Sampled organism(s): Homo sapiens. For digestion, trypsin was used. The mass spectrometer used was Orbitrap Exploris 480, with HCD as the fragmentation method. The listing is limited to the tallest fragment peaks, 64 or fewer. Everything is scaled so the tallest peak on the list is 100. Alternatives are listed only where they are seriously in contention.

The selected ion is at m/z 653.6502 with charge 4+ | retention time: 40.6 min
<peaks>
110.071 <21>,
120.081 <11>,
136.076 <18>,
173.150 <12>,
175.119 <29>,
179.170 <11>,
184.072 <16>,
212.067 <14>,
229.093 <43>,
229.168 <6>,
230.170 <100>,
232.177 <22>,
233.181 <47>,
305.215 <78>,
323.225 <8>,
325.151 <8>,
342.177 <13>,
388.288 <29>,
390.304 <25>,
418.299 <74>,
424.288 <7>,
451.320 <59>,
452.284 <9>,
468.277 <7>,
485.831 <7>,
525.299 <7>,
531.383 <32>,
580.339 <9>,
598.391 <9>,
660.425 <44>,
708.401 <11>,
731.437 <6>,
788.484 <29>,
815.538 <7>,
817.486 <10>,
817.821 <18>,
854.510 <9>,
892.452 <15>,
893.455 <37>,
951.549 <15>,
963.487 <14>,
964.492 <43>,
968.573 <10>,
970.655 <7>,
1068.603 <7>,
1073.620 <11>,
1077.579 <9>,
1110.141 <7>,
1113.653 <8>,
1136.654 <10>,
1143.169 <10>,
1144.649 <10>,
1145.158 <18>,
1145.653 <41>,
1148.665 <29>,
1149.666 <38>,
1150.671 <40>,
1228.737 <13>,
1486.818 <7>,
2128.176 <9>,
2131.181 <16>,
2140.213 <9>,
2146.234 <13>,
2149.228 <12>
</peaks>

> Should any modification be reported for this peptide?
Yes. Modification(s): a TMTpro tag on the N-terminus, a TMTpro tag on K6, a TMTpro tag on K10 and a TMTpro tag on K11.

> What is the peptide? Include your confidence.
[+304.2071]-LLEQYK[+304.2071]EESK[+304.2071]K[+304.2071], very strong

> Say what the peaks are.
* 136.076 = immonium Y
* 305.215 = whole tag
* 390.304 = a(1)
* 418.299 = b(1)
* 451.320 = y(1)
* 485.831 = y(3)++
* 531.383 = b(2)
* 660.425 = b(3)
* 788.484 = b(4)
* 951.549 = b(5)
* 970.655 = y(3)
* 1228.737 = y(5)